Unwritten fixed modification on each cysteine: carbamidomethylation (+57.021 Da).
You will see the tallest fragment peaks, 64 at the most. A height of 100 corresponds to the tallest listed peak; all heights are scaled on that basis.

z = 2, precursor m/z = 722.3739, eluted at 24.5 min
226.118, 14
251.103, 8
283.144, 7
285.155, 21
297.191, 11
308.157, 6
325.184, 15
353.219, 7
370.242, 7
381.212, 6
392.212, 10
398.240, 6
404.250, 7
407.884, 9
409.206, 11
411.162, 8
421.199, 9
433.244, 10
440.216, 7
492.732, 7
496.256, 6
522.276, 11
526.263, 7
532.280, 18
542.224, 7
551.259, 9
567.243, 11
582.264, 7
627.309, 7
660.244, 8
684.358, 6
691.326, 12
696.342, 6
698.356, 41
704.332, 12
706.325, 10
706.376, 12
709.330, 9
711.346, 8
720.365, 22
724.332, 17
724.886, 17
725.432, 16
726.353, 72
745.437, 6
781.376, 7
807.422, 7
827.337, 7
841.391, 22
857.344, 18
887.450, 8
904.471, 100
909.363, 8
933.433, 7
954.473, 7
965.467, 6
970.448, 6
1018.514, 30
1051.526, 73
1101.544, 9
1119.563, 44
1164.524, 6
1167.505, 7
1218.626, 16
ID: [Delta:H(2)C(2)]-QAVTNPTNTVSGTK
ID confidence: high, 85%
Modifications: an acetaldehyde adduct on the N-terminus | Theoretical neutral mass: 1442.7365 Da | Matched intensity: 35% | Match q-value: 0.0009 | Observed mass: 1442.733 Da | Order taken from the database: Q1-A2, N8-V10, S11-K14
Identified fragments: b2 (226.118), a3 (297.191), b3-NH3 (308.157), b3 (325.184), y4 (392.212), b4-NH3 (409.206), b5-H2O (522.276), y7 (706.376), b7-H2O (720.365), y8 (807.422), y9-NH3 (887.450), y9 (904.471), y10 (1018.514), y11-H2O (1101.544), y11 (1119.563), y12 (1218.626)

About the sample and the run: The material is from Arabidopsis thaliana. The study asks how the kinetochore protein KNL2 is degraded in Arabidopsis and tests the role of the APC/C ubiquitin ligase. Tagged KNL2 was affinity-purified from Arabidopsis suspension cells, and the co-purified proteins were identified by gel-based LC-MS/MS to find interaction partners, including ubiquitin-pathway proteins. Experimental condition: extract: IgG bead affinity purification, in-gel tryptic digest. The digest was prepared with trypsin. Source instrument: maXis.